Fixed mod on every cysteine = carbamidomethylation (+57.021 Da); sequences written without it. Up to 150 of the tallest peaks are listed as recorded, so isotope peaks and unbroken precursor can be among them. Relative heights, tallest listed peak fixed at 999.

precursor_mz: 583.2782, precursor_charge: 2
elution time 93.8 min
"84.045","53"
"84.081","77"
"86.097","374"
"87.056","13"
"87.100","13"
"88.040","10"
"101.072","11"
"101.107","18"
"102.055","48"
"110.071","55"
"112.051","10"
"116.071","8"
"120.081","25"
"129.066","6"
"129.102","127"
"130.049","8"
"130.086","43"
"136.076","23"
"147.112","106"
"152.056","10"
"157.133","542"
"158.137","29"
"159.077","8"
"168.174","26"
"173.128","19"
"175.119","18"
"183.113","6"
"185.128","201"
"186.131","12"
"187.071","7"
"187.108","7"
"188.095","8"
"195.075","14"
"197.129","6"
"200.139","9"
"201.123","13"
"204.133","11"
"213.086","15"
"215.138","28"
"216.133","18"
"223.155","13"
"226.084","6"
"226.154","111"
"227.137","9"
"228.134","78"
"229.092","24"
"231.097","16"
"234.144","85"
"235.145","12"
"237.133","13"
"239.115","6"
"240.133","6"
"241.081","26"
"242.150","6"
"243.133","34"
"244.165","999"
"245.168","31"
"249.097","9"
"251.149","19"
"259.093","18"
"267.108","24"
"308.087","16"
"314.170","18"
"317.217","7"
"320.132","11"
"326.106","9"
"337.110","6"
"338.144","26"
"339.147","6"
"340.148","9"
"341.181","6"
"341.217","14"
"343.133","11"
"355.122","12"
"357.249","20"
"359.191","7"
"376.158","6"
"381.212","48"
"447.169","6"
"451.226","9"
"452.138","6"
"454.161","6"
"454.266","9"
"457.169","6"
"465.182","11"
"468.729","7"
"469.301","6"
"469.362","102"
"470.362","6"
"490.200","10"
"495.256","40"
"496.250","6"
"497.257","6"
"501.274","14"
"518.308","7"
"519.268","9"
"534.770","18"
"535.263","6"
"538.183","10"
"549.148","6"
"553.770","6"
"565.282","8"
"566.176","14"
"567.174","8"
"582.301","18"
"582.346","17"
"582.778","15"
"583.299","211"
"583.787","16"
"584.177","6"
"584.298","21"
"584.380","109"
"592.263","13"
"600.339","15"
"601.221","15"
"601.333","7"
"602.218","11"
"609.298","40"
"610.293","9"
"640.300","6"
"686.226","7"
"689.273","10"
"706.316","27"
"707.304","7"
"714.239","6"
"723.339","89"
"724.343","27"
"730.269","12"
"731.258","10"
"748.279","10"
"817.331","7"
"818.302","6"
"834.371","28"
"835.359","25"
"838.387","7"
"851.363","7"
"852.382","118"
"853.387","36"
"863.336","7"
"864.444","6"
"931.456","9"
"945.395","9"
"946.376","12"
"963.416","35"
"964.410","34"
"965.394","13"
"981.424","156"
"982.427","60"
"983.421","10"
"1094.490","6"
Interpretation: ALEENNNFSK (99%)
Theoretical neutral mass: 1164.5411 Da
Share of listed intensity explained: 49%
Bond coverage: 8 of 9
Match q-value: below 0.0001
From protein: Stathmin (stmn1a, Q1RLQ1)
Ion assignments:
147.112: y1 +K
234.144: y2 +S
381.212: y3 +F
495.256: y4 +N
609.298: y5 +N
723.339: y6 +N
852.382: y7 +E
981.424: y8 +E
185.128: b2 +AL
314.170: b3 +E
129.102: y1-H2O
130.086: y1-NH3
216.133: y2-H2O
706.316: y6-NH3
834.371: y7-H2O
835.359: y7-NH3
963.416: y8-H2O
157.133: a2
215.138: int. LE-CO
229.092: int. NN
231.097: int. EE-CO
241.081: int. EE-H2O
243.133: int. LE
259.093: int. EE
343.133: int. NNN
376.158: int. NNF
490.200: int. NNNF
84.045: E-H2O immonium
84.081: K-NH3 immonium
86.097: L/I immonium
87.056: N immonium
101.107: K immonium
102.055: E immonium
120.081: F immonium
87.100: L/I immonium 13C
158.137: a2 13C
186.131: b2 13C
724.343: y6 13C
853.387: y7 13C
982.427: y8 13C

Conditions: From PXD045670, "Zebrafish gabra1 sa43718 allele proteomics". The sample was taken from Danio rerio. Recorded for this sample: material: whole brain homogenate. Protease used: trypsin. Measured on Q Exactive.